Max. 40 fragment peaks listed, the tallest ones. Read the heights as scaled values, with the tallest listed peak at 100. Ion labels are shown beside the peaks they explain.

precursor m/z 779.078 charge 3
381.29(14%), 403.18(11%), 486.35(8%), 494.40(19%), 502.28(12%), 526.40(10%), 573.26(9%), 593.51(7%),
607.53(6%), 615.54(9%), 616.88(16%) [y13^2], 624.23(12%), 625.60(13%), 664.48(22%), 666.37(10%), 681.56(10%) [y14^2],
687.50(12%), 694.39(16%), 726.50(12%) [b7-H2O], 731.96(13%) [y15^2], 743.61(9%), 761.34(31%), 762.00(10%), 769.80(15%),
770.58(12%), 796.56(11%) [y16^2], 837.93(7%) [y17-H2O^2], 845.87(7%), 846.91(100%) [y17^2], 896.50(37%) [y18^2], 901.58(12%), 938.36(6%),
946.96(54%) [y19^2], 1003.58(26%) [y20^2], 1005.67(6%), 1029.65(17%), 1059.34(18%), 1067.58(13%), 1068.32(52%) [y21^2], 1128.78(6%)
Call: TVELTVTETEPGIK[+8.0142]GDTATGATK[+8.0142]
Confidence: 0.90
Modified residues: a heavy SILAC label on K14 and a heavy SILAC label on K23
Elemental formula: C86[13C]12H167N21[15N]4O39
Explained intensity: 49%
Cleavages seen: 9 of 22
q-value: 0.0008
Organism: Staphylococcus aureus
Observed mass: 2334.212 Da

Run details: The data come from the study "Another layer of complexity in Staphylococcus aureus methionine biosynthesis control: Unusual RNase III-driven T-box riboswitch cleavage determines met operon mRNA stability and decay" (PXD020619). The sample was sourced from Staphylococcus aureus subsp. aureus str. Newman. Sample conditions: strain: Newman; material: cells; medium: chemically defined medium without methionine; treatment: methionine addition after methionine deprivation; dose: 10 mM methionine. The peptides result from digestion with trypsin. Expect fragment mass errors of up to 0.5 m/z.